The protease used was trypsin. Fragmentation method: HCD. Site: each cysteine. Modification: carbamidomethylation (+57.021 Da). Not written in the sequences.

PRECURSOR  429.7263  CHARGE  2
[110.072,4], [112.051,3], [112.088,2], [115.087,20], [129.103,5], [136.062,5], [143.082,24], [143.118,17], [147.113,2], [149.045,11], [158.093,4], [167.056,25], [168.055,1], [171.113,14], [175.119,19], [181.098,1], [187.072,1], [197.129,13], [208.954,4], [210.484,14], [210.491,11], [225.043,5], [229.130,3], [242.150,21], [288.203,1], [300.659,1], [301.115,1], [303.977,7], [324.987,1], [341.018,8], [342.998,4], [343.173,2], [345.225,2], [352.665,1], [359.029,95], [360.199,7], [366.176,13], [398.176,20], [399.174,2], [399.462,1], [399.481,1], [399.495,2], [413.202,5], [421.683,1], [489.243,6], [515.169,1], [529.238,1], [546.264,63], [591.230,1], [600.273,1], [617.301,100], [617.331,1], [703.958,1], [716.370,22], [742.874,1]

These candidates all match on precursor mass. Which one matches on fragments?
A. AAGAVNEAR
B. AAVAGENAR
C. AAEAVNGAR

Answer: B
Ion types: b and y; matched: 4 for A, 8 for B and 3 for C.

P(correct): 99%
What each peak is:
y6 617.30
y5 546.26
b2 143.08
y7 716.37
b3 242.15
a2 115.09
y1 175.12
int AV-CO 143.12
int AV 171.11
y3 360.20
y4 489.24
y1-NH3 158.09
y2-NH3 229.13
y3-NH3 343.17
immonium R-NH3 112.09
y6-NH3 600.27
y5-NH3 529.24
int GE 187.07
int GEN 301.12